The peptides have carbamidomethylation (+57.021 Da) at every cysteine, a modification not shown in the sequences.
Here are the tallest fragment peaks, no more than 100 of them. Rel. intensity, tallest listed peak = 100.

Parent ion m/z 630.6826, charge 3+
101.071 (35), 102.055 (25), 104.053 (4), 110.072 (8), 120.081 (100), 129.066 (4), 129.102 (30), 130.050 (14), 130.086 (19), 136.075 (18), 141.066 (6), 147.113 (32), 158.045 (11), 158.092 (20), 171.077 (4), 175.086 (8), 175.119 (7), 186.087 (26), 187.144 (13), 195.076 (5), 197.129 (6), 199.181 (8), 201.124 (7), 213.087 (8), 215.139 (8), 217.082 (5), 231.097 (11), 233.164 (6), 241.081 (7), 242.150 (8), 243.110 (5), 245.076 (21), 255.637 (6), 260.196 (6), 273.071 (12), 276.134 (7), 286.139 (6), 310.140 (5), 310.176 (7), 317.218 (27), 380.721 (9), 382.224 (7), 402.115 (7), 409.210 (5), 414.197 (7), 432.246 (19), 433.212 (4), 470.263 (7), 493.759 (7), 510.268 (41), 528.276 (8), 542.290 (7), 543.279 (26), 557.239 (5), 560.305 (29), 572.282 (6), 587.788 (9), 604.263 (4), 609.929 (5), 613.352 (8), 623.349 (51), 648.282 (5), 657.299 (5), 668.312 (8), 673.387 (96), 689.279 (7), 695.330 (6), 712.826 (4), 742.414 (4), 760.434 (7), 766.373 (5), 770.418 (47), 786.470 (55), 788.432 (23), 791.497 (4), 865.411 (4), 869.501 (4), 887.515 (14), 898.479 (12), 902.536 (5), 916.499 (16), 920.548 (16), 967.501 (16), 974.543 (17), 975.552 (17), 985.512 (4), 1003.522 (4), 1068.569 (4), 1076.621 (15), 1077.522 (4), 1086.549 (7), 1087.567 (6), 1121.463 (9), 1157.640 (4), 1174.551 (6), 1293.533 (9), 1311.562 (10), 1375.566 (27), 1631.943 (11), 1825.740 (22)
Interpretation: EELRLFQSTLLQDGLK
Match probability: 0.99
Molecular formula: C84H140N22O27
Theoretical neutral mass: 1889.0258 Da
Explained intensity: 64%
Backbone bonds with an ion: 12 of 15
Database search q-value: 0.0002
Species: Danio rerio
Marked peaks:
101.071	immonium Q
102.055	a1
120.081	immonium F
129.102	y1-H2O
130.086	y1-NH3
147.113	y1
187.144	internal-TL-CO
197.129	internal-TL-H2O
215.139	internal-TL
231.097	a2
241.081	b2-H2O
242.150	internal-LQ
255.637	b4-H2O++
260.196	y2
276.134	internal-FQ
286.139	internal-DGL
317.218	y3
414.197	internal-LQDG
432.246	y4
470.263	internal-LLQD
510.268	b4-H2O
528.276	b4
542.290	y5-H2O
543.279	y5-NH3
560.305	y5
623.349	b5-H2O
673.387	y6
760.434	a6
770.418	b6-H2O
786.470	y7
788.432	b6
869.501	y8-H2O
887.515	y8
898.479	b7-H2O
916.499	b7
974.543	y9
975.552	y9 13C
985.512	b8-H2O
1003.522	b8
1086.549	b9-H2O
1631.943	y14

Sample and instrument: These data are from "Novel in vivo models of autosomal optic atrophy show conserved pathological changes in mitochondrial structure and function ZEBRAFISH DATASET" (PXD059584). Biological source: Danio rerio. Recorded for this sample: material: larval heads. Digest: trypsin. What were the spectra measured on? Q Exactive. Fragment m/z values are singly charged equivalents where a charge could be assigned, and as recorded otherwise.